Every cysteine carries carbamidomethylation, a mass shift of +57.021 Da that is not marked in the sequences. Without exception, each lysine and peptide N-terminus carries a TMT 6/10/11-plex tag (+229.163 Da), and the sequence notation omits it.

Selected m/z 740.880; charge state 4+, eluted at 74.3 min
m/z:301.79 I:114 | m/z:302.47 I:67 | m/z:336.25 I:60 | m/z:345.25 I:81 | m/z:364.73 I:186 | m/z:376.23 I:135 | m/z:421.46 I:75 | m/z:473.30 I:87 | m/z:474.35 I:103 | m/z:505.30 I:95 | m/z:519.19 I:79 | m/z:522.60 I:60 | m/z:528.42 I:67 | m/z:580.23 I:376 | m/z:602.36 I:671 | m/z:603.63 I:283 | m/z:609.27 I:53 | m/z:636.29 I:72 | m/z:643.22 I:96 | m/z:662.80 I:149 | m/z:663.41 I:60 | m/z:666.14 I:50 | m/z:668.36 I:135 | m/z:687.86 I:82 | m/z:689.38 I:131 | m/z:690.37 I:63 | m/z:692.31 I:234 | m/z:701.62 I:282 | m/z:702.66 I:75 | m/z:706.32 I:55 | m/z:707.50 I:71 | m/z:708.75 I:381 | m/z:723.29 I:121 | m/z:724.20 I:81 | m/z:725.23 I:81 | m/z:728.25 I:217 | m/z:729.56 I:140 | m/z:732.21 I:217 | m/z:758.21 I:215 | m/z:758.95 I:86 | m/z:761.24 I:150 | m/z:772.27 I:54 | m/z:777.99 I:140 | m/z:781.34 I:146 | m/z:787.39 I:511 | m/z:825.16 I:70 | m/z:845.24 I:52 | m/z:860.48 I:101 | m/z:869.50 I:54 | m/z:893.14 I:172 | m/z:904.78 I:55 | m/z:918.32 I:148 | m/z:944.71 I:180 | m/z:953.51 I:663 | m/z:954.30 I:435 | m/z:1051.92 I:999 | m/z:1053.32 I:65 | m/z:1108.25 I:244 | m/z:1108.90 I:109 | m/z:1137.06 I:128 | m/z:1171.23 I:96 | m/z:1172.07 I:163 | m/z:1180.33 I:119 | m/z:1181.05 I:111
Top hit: LEQTSVRDPS[Phospho]PEADAPVLGSPEK
Certainty: 80%
Also possible: LEQTS[Phospho]VRDPSPEADAPVLGSPEK - 10%; LEQT[Phospho]SVRDPSPEADAPVLGSPEK - 5%
Taxon: Homo sapiens; Observed mass: 2959.491 Da
Fragment ions, taking the likeliest candidate:
ion	m/z
b(17)^2	1051.92
y(3)	602.36
b(15)^2	953.51
b(8)^2	580.23
b(18)^2	1108.25
y(17)^3	692.31
b(10)-98^2	662.80
b(14)^2	918.32
y(1)	376.23
y(4)	689.38
b(20)^2	1180.33
y(3)^2	301.79
y(20)^2	1181.05
b(13)^2	860.48
b(20)-18^2	1171.23
y(2)	505.30
y(18)^3	725.23
y(4)^2	345.25
b(12)^2	825.16
y(8)^2	528.42
y(4) M+1	690.37
b(7)^2	522.60
b(15)-98^2	904.78

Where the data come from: The sample was prepared from Homo sapiens. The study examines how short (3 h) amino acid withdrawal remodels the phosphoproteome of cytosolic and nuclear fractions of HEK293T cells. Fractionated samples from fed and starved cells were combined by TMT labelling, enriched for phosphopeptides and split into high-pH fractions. Nuclear/cytosolic fractionation; LysC/trypsin digestion, TMT labelling and pooling, Fe-NTA phosphopeptide enrichment, high-pH reversed-phase fractionation (6 fractions); nanoLC on Accucore150 C18, Orbitrap Fusion Lumos, SPS-MS3 TMT. Recorded for this sample: strain: HEK293T; material: cells; extract: phosphopeptide enrichment (Fe-NTA); fraction: 5. Proteolysis was carried out with trypsin. Peptides were fragmented with CID and the spectra were recorded on Orbitrap Fusion Lumos. Fragment masses are of low resolution, good to about 0.5 m/z.